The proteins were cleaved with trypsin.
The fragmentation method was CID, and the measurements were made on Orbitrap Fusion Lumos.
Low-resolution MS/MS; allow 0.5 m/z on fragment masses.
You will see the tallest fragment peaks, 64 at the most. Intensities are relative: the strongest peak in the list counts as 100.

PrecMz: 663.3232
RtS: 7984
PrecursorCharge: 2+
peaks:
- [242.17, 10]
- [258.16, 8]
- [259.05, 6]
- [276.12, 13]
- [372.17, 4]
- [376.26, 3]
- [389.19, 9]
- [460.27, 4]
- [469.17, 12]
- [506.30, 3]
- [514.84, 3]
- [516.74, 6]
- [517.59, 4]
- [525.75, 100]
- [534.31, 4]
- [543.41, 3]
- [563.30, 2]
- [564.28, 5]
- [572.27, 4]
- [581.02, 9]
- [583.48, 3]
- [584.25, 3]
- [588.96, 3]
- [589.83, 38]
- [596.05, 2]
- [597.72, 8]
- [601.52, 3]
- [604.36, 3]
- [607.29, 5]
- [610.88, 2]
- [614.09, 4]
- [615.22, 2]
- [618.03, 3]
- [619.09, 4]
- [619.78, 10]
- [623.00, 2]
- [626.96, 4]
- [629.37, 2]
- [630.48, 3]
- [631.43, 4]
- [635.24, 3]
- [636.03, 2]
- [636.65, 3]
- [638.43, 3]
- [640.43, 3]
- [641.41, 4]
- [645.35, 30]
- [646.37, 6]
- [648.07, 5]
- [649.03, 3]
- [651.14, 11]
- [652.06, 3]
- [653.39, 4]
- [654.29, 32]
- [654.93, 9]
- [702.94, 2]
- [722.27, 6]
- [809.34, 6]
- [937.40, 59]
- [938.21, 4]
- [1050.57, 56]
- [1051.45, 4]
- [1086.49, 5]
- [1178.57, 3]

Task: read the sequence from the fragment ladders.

The precursor sits at m/z 663.3232 with charge 2+, so the neutral mass is 1324.632 Da.

Reading the y ions from the C-terminus, with water plus a proton (19.018) as the start:
y2 276.12: +257.10 = a gap (could be A + W, or C(+57.02) + P, or E + Q, or R + T, in either order)
y3 389.19: +113.07 = L/I
y5 604.36: +215.17 = a gap (could be N + T, or Q + S, in either order)
What remains between the final y ion and the whole peptide (MH+)? 721.28 = a stretch that the mass alone does not identify

b ladder, read from the N-terminal end, beginning with a proton (1.007):
b2 506.30: +505.29 = a gap (could be E + F, or E + M(+15.99), or L/I + Y, after taking off the terminal +229.16, in either order)
b3 607.29: +100.99 = T
b4 722.27: +114.98 = D
b5 809.34: +87.07 = S
b6 937.40: +128.06 = Q
b7 1050.57: +113.17 = L/I
b8 1178.57: +128.00 = Q
From the last b ion to the whole peptide (MH+ - H2O): 129.06 = E

Together the steps give [505.29 Da]TDSQLQE, with each open stretch written as its mass. L = Leu or Ile.

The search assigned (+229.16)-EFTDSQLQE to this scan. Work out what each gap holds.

505.29 = (+229.16)-EF (calculated 505.274)
Calculated mass 1324.635 Da; observed 1324.632 Da.

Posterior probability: 99%
Explained peaks: 258.16 (y2-H2O), 276.12 (y2), 372.17 (y3-NH3), 389.19 (y3), 506.30 (b2), 604.36 (y5), 607.29 (b3), 654.29 (precursor-H2O++), 722.27 (b4), 809.34 (b5), 937.40 (b6), 938.21 (b6 isotope), 1050.57 (b7), 1051.45 (b7 isotope), 1178.57 (b8)